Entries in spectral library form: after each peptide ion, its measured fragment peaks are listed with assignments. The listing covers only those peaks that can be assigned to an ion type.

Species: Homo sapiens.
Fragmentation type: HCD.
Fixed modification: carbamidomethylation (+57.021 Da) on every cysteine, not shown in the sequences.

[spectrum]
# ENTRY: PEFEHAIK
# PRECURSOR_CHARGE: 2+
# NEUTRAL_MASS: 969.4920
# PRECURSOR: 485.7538
Product m/z, intensity (%), Annotation
110.072, 19.5, imm(H)
120.081, 4.6, imm(F)
129.103, 34.8, y(1)-H2O
130.087, 35.2, y(1)-NH3
147.113, 41.5, y(1)
185.129, 2.0, int AI
199.108, 100.0, a(2)
209.104, 23.1, int HA
227.103, 62.5, b(2)
242.187, 4.6, y(2)-H2O
249.099, 4.9, int EH-H2O
260.197, 16.6, y(2)
267.109, 9.1, int EH
320.136, 5.1, int EHA-H2O
320.641, 17.8, b(5)++
322.188, 9.4, int HAI
331.234, 15.2, y(3)
338.147, 12.8, int EHA
356.158, 12.5, b(6)++
374.172, 5.6, b(3)
396.166, 2.6, int FEH-H2O
414.177, 20.9, int FEH
451.231, 4.2, int EHAI
468.295, 22.8, y(4)
503.215, 8.8, b(4)
543.223, 4.4, int EFEH
597.338, 10.2, y(5)
622.263, 2.2, b(5)-H2O
640.272, 11.8, b(5)
683.315, 7.1, a(6)
693.302, 2.3, b(6)-H2O
711.309, 34.2, b(6)
744.404, 65.3, y(6)
824.396, 5.3, b(7)
855.435, 8.2, y(7)-H2O
873.450, 24.8, y(7)
Confidence: 99%

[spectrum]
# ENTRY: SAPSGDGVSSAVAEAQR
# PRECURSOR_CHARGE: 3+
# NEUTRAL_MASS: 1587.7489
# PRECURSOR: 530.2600
Product m/z, intensity (%), Annotation
131.082, 18.2, a(2)
143.118, 5.9, int AV-CO
159.077, 14.1, b(2)
171.113, 5.7, int AV
173.093, 3.0, int AE-CO
175.119, 10.9, y(1)
185.092, 4.1, int PS
201.088, 5.4, int AE
228.136, 1.7, a(3)
286.151, 4.0, y(2)-NH3
303.179, 5.9, y(2)
357.143, 14.5, int PSGD
357.187, 3.0, y(3)-NH3
374.215, 27.0, y(3)
414.162, 8.2, int PSGDG
503.259, 44.3, y(4)
513.231, 15.2, int PSGDGV
554.224, 4.5, b(7)-H2O
572.235, 4.5, b(7)
574.296, 100.0, y(5)
653.286, 5.4, b(8)-H2O
671.304, 5.6, b(8)
673.364, 49.1, y(6)
715.848, 8.0, y(15)++
740.326, 11.8, b(9)-H2O
744.399, 13.9, y(7)
758.331, 13.4, b(9)
831.435, 10.1, y(8)
898.394, 4.4, b(11)-H2O
916.403, 3.1, b(11)
918.465, 16.3, y(9)
Confidence: 99%

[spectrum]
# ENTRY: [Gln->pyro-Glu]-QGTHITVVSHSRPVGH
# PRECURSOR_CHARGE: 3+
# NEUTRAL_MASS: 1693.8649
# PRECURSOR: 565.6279
Product m/z, intensity (%), Annotation
60.045, 4.0, imm(S)
70.066, 19.1, imm(P)
72.082, 36.3, imm(V)
74.061, 3.1, imm(T)
84.045, 11.4, a(1)
86.097, 16.9, imm(L/I)
101.071, 3.5, imm(Q)
110.072, 100.0, imm(H)
156.077, 56.8, y(1)
173.128, 12.3, int TV-CO
201.124, 13.8, int TV
213.098, 13.1, y(2)
326.678, 4.3, y(6)++
379.172, 16.8, a(4)
395.209, 14.5, y(7)++
407.167, 44.7, b(4)
409.220, 4.3, y(4)
429.719, 3.4, y(8)-H2O++
438.726, 12.9, y(8)++
475.931, 6.8, y(13)+++
488.260, 14.7, y(9)++
492.259, 16.1, a(5)
520.253, 16.6, b(5)
537.797, 6.9, y(10)++
559.627, 23.6, precursor-H2O+++
588.318, 27.7, y(11)++
603.288, 4.4, b(6)-H2O
621.299, 10.5, b(6)
643.832, 10.1, b(12)++
644.859, 15.0, y(12)++
652.356, 19.8, y(6)
692.361, 2.9, b(13)++
702.352, 7.2, b(7)-H2O
720.364, 3.9, b(7)
741.898, 3.7, b(14)++
742.396, 4.1, b(14)++ 13C
770.403, 13.7, b(15)++
789.410, 7.7, y(7)
819.432, 3.6, b(8)
876.440, 8.0, y(8)
Confidence: 99%

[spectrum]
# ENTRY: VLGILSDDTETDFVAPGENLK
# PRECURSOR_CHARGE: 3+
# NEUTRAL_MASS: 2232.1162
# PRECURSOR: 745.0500
Product m/z, intensity (%), Annotation
120.081, 49.9, imm(F)
129.103, 3.2, y(1)-H2O
143.118, 4.0, int LG-CO
147.113, 2.4, y(1)
171.113, 2.6, int LG
185.165, 12.6, a(2)
201.124, 2.7, int LS
213.160, 10.7, b(2)
217.083, 6.1, int DT
219.150, 4.8, int FV-CO
235.108, 3.1, int DF-CO
247.144, 3.1, int FV
263.102, 2.4, int DF
270.182, 13.5, b(3)
284.125, 4.6, int PGE
284.198, 4.4, int LGI
329.183, 26.0, y(6)++
355.272, 11.4, a(4)
364.152, 3.8, int TDF
364.701, 3.9, y(7)++
374.241, 6.7, y(3)
383.267, 12.3, b(4)
397.281, 3.6, int LGIL
398.168, 7.5, int PGEN
468.355, 4.1, a(5)
496.350, 8.5, b(5)
503.283, 2.6, y(4)
511.253, 9.6, int PGENL
560.305, 10.3, y(5)
639.350, 4.9, y(6)-H2O
640.338, 5.0, y(6)-NH3
657.358, 100.0, y(6)
698.409, 2.5, b(7)
710.387, 4.2, y(7)-H2O
728.395, 66.6, y(7)
813.431, 3.0, b(8)
827.464, 19.3, y(8)
896.472, 3.1, b(9)-H2O
914.492, 3.8, b(9)
974.536, 5.4, y(9)
1043.528, 5.8, b(10)
1190.605, 2.5, y(11)
1241.592, 4.6, b(12)-H2O
1259.604, 21.5, b(12)
1406.675, 3.8, b(13)
Confidence: 99%